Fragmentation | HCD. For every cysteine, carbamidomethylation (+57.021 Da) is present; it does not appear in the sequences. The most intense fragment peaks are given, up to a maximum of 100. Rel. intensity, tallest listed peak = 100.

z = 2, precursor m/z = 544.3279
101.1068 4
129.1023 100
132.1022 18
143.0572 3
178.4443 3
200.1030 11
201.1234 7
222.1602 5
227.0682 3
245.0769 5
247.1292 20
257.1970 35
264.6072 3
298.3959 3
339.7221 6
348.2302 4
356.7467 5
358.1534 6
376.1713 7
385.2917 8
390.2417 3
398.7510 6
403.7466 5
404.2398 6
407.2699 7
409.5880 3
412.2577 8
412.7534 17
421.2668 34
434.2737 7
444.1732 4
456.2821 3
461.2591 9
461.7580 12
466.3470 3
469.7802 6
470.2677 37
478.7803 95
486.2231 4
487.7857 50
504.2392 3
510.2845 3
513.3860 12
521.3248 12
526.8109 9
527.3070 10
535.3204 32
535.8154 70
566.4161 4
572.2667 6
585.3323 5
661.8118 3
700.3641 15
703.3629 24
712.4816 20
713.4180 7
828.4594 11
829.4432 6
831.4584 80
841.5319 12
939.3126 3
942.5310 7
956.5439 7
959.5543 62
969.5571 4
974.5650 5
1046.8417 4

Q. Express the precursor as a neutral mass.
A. 1086.641 Da [(m/z − 1.00728) × 2].

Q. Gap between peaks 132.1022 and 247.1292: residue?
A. The match is aspartate (D): gap 115.0270, residue mass 115.0269.

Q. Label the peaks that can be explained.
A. 132.1022 -> y1 +L, 247.1292 -> y2 +D, 376.1713 -> y3 +E, 703.3629 -> y6 +KAQ, 831.4584 -> y7 +K, 959.5543 -> y8 +K, 257.1970 -> b2 +KK, 385.2917 -> b3 +K, 513.3860 -> b4 +K, 712.4816 -> b6 +AQ, 356.7467 -> b6 2+, 841.5319 -> b7 +E, 421.2668 -> b7 2+, 956.5439 -> b8 +D, 478.7803 -> b8 2+, 486.2231 -> y4-H2O, 942.5310 -> y8-NH3, 566.4161 -> b5-H2O, 348.2302 -> b6-NH3 2+, 412.2577 -> b7-H2O 2+, 412.7534 -> b7-NH3 2+, 469.7802 -> b8-H2O 2+, 470.2677 -> b8-NH3 2+, 101.1068 -> a1, 535.3204 -> precursor-H2O 2+, 535.8154 -> precursor-NH3 2+, 200.1030 -> AQ internal, 227.0682 -> ED-H2O internal, 245.0769 -> ED internal, 444.1732 -> AQED internal

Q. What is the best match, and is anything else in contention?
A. {"KKKKAQEDL": "confident"}